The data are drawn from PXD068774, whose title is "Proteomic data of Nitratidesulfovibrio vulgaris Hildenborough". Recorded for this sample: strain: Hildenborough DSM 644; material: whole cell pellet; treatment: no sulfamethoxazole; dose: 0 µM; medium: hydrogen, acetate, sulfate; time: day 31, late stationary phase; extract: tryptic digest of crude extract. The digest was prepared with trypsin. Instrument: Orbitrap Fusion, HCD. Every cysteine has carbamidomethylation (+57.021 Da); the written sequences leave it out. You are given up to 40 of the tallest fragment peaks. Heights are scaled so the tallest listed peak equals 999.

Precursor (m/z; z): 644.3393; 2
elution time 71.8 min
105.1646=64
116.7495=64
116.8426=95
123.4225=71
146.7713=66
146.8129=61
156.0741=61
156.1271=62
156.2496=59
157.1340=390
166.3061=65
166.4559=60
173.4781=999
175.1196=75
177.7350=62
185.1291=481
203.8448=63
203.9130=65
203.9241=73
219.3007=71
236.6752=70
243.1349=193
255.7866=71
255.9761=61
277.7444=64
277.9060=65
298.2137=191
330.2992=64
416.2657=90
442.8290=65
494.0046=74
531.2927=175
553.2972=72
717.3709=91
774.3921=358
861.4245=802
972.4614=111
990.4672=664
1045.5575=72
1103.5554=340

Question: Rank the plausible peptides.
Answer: ALLESGWDVAAR (prob. 0.99)

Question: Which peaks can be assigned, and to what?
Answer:
y(1): 175.1196
y(4): 416.2657
y(5): 531.2927
y(6): 717.3709
y(7): 774.3921
y(8): 861.4245
y(9): 990.4672
y(10): 1103.5554
b(2): 185.1291
b(3): 298.2137
y(9)-H2O: 972.4614
b(6)-H2O: 553.2972
a(2): 157.1340
internal-LE: 243.1349